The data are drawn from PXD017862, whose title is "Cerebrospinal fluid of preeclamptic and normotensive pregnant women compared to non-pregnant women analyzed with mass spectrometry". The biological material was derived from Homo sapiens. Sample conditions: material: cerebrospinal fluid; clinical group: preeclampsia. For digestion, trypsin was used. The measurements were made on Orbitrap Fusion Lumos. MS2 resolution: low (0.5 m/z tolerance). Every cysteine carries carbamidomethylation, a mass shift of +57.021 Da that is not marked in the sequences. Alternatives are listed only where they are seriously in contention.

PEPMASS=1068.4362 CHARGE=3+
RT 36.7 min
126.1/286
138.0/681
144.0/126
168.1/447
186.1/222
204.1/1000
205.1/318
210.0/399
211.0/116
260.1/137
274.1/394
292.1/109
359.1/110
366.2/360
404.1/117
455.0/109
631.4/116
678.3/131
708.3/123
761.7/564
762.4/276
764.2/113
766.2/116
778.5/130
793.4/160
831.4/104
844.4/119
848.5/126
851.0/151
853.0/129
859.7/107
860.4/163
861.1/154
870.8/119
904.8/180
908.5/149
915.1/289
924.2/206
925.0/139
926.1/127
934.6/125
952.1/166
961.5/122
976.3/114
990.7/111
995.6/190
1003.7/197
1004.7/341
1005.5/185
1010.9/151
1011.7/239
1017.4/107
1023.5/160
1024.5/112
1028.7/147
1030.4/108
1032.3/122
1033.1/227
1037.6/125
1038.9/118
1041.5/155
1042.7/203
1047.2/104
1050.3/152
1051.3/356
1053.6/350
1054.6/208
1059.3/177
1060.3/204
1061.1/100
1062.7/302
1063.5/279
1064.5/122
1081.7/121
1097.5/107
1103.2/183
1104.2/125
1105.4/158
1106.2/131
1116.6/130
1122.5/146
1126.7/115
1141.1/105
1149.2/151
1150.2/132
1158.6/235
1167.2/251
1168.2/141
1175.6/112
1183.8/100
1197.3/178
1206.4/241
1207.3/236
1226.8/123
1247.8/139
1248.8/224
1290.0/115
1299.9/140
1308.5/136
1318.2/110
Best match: GDCCTNYQVVCKGESHWVDDDCEEIK
Match confidence: near certain
Formula: C130H195N37O50S4; Theoretical neutral mass: 3202.2736 Da; Protein: Autotaxin (ENPP2, Q13822); Organism: Homo sapiens; Neutral mass: 3202.287 Da; Order taken from the database: G1-N6, V10-C11, K12-G13, E14-H16, C22-E24, I25-K26
Explained peaks:
260.1	y2
678.3	y5
793.4	y6
908.5	y7
1023.5	y8
1122.5	y9
1308.5	y10
831.4	y13++
924.2	y15++
1053.6	y17++
1103.2	y18++
1167.2	y19++
1248.8	y20++
708.3	b6
1041.5	b17++
1062.7	precursor-H2O+++
1024.5	y8 isotope